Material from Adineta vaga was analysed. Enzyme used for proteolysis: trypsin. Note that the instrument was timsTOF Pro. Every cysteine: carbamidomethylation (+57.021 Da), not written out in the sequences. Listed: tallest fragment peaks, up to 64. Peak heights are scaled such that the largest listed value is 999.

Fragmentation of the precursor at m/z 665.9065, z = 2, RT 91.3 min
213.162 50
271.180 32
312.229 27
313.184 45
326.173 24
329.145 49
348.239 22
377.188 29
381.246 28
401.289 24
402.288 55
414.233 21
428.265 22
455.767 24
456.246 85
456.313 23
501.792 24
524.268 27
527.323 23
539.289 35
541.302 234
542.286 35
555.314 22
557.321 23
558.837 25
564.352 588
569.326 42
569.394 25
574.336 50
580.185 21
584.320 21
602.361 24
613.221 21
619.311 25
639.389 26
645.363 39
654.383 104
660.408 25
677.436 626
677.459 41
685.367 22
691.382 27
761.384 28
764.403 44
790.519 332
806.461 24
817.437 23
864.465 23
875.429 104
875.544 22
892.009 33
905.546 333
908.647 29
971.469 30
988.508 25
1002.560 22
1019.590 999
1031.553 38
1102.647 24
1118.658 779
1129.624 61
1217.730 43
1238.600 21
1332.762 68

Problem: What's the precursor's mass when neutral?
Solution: 1329.798 Da; that is (m/z − 1.00728) times 2.

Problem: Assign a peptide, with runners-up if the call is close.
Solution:
1) IVVNDILYLLR: very high

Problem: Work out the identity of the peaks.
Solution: b2 at 213.162, y2-NH3 at 271.180, b3 at 312.229, VND internal at 329.145, y3 at 401.289, NDIL internal at 456.246, b5-NH3 at 524.268, b5 at 541.302, y4 at 564.352, b6 at 654.383, y5-NH3 at 660.408, y5 at 677.436, y6 at 790.519, y7 at 905.546, y8-NH3 at 1002.560, y8 at 1019.590, y9 at 1118.658, y10 at 1217.730

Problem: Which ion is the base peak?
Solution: The annotation at m/z 1019.590 is y8, which stands for the last 8 residues (NDILYLLR), charge 1+.

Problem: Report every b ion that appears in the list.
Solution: b2, b3, b5 and b6.

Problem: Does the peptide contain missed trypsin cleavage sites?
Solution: It has none.